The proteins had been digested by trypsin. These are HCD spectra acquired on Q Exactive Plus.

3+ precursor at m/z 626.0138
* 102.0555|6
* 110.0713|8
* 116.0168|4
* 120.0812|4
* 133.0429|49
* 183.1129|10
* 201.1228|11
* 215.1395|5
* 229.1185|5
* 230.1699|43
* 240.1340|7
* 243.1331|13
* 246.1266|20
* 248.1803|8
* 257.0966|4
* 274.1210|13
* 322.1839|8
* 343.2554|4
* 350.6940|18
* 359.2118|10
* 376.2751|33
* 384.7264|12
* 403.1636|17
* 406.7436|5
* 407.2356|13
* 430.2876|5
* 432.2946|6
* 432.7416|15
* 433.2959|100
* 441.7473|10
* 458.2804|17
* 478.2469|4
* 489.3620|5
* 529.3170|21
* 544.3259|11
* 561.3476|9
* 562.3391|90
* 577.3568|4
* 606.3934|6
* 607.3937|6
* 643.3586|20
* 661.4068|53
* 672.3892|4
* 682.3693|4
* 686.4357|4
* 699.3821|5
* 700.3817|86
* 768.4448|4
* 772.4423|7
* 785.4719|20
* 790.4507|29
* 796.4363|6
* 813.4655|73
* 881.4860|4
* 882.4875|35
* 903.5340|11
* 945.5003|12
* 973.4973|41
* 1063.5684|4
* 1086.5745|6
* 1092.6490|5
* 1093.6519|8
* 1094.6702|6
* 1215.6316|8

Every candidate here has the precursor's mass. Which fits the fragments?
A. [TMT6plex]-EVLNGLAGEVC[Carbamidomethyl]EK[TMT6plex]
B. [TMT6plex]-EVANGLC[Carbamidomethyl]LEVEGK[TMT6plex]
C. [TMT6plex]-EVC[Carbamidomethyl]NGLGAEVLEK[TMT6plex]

B, which is [TMT6plex]-EVANGLC[Carbamidomethyl]LEVEGK[TMT6plex]. A count of matched b and y ions gives 3 for A, 16 for B and 4 for C.

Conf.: 99%
Identified fragments: 102.0555 = immonium E; 133.0429 = immonium C(cam); 201.1228 = EV-CO internal; 215.1395 = LE-CO internal; 229.1185 = EV internal; 230.1699 = whole tag; 243.1331 = LE internal; 246.1266 = LC[Carbamidomethyl]-CO internal; 274.1210 = LC[Carbamidomethyl] internal; 359.2118 = b1; 376.2751 = y1; 403.1636 = C[Carbamidomethyl]LE internal; 430.2876 = a2; 433.2959 = y2; 458.2804 = b2; 529.3170 = b3; 544.3259 = y3-H2O; 562.3391 = y3; 643.3586 = b4; 661.4068 = y4; 672.3892 = a5; 682.3693 = b5-H2O; 700.3817 = b5; 772.4423 = y5-H2O; 785.4719 = a6; 790.4507 = y5; 796.4363 = b6-NH3; 813.4655 = b6; 903.5340 = y6; 945.5003 = a7; 973.4973 = b7; 1063.5684 = y7; 1086.5745 = b8; 1215.6316 = b9